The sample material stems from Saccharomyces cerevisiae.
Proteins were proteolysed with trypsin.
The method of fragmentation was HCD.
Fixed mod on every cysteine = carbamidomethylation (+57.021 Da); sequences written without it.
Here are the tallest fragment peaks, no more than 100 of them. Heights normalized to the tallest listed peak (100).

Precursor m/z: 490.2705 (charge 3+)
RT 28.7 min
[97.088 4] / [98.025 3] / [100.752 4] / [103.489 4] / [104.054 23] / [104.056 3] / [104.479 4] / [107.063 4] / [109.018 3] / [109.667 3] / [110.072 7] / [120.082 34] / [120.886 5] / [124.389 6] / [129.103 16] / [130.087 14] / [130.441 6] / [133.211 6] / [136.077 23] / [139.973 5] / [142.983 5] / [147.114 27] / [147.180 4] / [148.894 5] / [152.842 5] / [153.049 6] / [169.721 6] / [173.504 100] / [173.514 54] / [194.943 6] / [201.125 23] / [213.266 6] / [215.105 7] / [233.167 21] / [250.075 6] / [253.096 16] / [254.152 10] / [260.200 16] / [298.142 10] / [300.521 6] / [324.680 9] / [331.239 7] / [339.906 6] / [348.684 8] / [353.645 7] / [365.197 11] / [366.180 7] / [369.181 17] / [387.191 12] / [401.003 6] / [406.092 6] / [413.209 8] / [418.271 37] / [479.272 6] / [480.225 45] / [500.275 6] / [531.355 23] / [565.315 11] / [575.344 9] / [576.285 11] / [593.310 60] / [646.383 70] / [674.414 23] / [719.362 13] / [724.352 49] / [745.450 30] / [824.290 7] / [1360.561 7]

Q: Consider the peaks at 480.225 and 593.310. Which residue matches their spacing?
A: Gap 113.085: leucine or isoleucine (L/I), residue mass 113.084.

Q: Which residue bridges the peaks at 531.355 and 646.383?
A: Gap of 115.028 observed, consistent with residue mass 115.027 for aspartate (D).

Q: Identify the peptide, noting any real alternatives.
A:
  NLHDIMVDLSALK: confident, 99%

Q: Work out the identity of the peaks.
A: 646.383 [y6], 593.310 [b5], 724.352 [b6], 480.225 [b4], 418.271 [y4], 745.450 [y7], 147.114 [y1], 201.125 [y4-NH3^2], 531.355 [y5], 104.054 [Imm-M], 129.103 [y1-H2O], 260.200 [y2], 253.096 [internal-HD], 130.087 [y1-NH3], 387.191 [internal-DLSA], 365.197 [b3], 576.285 [b5-NH3], 565.315 [a5], 215.105 [internal-VD], 110.072 [Imm-H], 331.239 [y3], 366.180 [internal-LHD]

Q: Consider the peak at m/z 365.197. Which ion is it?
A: The annotation at m/z 365.197 is b3, which stands for the first 3 residues (NLH), charge 1+.

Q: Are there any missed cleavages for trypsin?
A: The peptide contains none.